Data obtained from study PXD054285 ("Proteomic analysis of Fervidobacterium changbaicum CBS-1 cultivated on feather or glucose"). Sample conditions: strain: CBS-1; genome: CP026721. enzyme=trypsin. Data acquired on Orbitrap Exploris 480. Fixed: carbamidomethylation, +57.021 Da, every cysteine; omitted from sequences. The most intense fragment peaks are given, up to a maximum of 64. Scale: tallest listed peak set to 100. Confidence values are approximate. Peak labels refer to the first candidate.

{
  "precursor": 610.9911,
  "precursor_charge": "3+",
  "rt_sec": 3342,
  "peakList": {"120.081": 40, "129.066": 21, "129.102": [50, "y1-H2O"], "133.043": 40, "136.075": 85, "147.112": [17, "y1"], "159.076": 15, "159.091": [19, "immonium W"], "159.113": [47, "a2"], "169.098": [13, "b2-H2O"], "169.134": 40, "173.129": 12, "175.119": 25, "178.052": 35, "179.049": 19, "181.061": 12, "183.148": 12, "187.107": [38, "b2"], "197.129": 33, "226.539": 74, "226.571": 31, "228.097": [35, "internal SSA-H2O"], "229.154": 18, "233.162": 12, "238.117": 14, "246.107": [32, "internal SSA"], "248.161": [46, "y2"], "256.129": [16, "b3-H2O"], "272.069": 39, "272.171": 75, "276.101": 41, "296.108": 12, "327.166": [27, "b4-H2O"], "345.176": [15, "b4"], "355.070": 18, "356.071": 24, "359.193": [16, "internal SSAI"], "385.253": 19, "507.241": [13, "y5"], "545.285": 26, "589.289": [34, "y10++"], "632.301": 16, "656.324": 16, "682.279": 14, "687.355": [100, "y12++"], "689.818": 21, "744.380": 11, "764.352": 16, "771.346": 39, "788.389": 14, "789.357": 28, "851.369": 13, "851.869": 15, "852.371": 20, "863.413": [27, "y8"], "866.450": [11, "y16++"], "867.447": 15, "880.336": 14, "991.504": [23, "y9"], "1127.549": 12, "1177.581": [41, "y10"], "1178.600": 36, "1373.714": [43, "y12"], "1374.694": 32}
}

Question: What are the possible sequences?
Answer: VSSAIPVWKENLGSDTK, 99%

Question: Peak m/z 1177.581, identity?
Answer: Identity of m/z 1177.581: y10 - the last 10 residues (WKENLGSDTK), charge 1+.

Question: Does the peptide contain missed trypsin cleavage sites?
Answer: Cleavage did not occur after K9; the total is 1.

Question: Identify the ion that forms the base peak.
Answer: What appears at m/z 687.355 is y12++, namely the last 12 residues (PVWKENLGSDTK), charge 2+.

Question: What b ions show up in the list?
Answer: b2 and b4.